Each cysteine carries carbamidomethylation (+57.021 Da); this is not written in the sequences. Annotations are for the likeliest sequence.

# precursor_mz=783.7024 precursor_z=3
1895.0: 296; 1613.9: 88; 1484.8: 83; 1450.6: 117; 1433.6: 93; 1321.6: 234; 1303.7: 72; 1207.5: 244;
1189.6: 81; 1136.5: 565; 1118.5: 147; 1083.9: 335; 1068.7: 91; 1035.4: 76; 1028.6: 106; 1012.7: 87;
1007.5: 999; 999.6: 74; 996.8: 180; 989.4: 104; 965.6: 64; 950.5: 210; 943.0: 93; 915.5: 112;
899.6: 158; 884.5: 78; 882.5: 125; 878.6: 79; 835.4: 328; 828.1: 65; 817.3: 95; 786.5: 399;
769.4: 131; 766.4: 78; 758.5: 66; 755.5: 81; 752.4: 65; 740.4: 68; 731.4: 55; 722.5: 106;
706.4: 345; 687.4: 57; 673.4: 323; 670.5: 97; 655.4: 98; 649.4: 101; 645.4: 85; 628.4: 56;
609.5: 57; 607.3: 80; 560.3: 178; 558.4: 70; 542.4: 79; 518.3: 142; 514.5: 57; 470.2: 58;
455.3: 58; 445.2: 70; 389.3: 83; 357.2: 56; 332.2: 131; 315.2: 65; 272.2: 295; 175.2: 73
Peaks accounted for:
mz,ion
175.2,y1+ +R
389.3,y3+ +VD
518.3,y4+ +E
649.4,y5+ +M
706.4,y6+ +G
835.4,y7+ +E
950.5,y8+ +D
1007.5,y9+ +G
1136.5,y10+ +E
1207.5,y11+ +A
1321.6,y12+ +N
1450.6,y13+ +E
332.2,b3+ +M[+15.9949]AL
445.2,b4+ +L
560.3,b5+ +D
673.4,b6+ +I
786.5,b7+ +L
899.6,b8+ +L
1028.6,b9+ +E
607.3,b11++ +NA
272.2,y2-H2O+
817.3,y7-H2O+
989.4,y9-H2O+
1118.5,y10-H2O+
1303.7,y12-H2O+
1433.6,y13-NH3+
315.2,b3-NH3+
542.4,b5-H2O+
655.4,b6-H2O+
882.5,b8-NH3+
645.4,a6+
Peptide matches:
#1 M[+15.9949]ALLDILLENAEGDEGMEVDR 99%
Modifications: oxidation on M1
Molecular formula: C97H161N25O38S2
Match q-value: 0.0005
Measured neutral mass: 2348.085 Da
Stretches of unproven order: M1-L3, V19-D20

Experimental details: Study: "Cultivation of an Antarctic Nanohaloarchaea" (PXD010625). Conditions of this sample: run type: fraction series; organism: Candidatus Nanohaloarchaeum antarcticus with Halorubrum lacusprofundi (enrichment co-culture); material: cells (whole cell protein extract); extract: SDS-PAGE gel slice, in-gel trypsin digest; fraction: gel slice below 52 kDa. Proteins were proteolysed with trypsin. The peptides were measured on Orbitrap Fusion Lumos. MS2 resolution: low (0.5 m/z tolerance).